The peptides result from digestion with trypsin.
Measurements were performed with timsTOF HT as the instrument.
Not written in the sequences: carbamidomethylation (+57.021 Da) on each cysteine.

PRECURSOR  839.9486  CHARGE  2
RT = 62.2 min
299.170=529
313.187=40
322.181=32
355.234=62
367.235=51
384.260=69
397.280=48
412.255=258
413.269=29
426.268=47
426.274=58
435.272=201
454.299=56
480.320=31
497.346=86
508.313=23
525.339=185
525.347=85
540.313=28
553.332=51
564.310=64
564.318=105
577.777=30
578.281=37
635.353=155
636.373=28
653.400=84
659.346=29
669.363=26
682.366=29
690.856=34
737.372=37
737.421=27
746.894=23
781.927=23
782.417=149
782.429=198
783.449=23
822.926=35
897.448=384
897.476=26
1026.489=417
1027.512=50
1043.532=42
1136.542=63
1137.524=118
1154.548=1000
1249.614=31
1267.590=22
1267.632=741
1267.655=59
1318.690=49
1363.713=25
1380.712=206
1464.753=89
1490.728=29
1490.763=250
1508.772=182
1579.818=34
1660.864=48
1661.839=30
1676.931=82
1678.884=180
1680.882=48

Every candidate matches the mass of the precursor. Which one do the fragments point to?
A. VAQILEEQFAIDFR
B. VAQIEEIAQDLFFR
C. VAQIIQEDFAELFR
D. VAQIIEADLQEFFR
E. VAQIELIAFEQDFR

C; VAQIIQEDFAELFR. b and y ions matched in the spectrum: 11 for A, 8 for B, 20 for C, 11 for D and 8 for E.

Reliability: 99%
Marked peaks: b3 at 299.170; int. AQI at 313.187; y2 at 322.181; int. QII at 355.234; a4 at 384.260; b4 at 412.255; int. AQII at 426.268; y3 at 435.272; a5 at 497.346; b5-NH3 at 508.313; b5 at 525.339; y4 at 564.310; y9++ at 577.777; y9++ isotope at 578.281; y5 at 635.353; b6-NH3 at 636.373; b6 at 653.400; y11++ at 690.856; y6 at 782.417; b7 at 782.429; y7 at 897.448; b8 at 897.476; y8 at 1026.489; b9-NH3 at 1027.512; y9-H2O at 1136.542; y9-NH3 at 1137.524; y9 at 1154.548; y10-H2O at 1249.614; y10 at 1267.632; y11-NH3 at 1363.713; y11 at 1380.712; y12-H2O at 1490.763; y12 at 1508.772; y13 at 1579.818; parent at 1678.884